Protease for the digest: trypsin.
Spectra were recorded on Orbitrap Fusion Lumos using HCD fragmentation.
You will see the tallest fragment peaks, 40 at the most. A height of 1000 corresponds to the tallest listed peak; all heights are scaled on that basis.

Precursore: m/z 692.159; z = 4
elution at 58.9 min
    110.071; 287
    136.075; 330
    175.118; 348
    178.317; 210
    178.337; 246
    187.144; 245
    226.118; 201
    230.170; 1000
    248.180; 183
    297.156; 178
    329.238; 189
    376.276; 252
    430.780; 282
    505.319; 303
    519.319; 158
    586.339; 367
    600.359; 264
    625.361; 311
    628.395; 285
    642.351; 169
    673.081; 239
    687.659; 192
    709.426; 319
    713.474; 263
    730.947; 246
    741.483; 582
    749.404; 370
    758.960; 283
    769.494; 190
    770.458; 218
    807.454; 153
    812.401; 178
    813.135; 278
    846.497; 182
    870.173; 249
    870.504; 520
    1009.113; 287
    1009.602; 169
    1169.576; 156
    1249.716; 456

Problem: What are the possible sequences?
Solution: [+229.1629]-VQEYPTLK[+229.1629]VPYETLNK[+229.1629]R
Match confidence: 99%
Next best: none close

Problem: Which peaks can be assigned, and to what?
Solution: 136.075 = immonium Y | 175.118 = y1 | 230.170 = whole tag | 329.238 = b1 | 430.780 = y5^2 | 586.339 = b3 | 625.361 = y8^2 | 673.081 = y13^3 | 687.659 = parent-H2O^4 | 709.426 = b8^2 | 749.404 = b4 | 758.960 = b9^2 | 813.135 = y16^3 | 1009.113 = y13^2 | 1249.716 = y8

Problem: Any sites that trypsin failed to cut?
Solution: The count is 2, after K8 and K16.